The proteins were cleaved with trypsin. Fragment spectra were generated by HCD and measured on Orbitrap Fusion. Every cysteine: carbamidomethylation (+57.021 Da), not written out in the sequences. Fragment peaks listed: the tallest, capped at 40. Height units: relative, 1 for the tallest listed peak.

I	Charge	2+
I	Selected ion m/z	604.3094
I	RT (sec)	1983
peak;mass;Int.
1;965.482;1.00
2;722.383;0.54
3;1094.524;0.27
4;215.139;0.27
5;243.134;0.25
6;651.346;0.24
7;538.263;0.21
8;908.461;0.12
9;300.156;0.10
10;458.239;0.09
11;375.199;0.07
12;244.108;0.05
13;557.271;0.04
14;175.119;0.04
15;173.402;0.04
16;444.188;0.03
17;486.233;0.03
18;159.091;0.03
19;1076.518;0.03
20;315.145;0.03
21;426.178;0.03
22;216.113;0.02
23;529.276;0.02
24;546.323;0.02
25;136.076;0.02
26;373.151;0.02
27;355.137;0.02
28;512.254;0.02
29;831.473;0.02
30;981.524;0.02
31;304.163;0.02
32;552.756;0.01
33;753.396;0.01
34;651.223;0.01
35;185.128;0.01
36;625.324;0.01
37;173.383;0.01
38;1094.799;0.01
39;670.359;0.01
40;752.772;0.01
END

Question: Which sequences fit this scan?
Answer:
- IEGWALYAER (99%)

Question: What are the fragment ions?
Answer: 136.08 immonium Y, 159.09 immonium W, 175.12 y1, 185.13 int AL, 215.14 a2, 216.11 int GW-CO, 243.13 b2, 244.11 int GW, 300.16 b3, 304.16 y2, 315.15 int GWA, 355.14 int EGW-H2O, 373.15 int EGW, 375.20 y3, 444.19 int EGWA, 458.24 a4, 486.23 b4, 529.28 a5, 538.26 y4, 557.27 b5, 651.35 y5, 670.36 b6, 722.38 y6, 908.46 y7, 965.48 y8, 1076.52 y9-H2O, 1094.52 y9

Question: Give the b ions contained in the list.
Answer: b2, b3, b4, b5 and b6.

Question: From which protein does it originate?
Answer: DUF885 domain-containing protein (FEAC_05090, A0A0D8FX93), residues 407 to 416.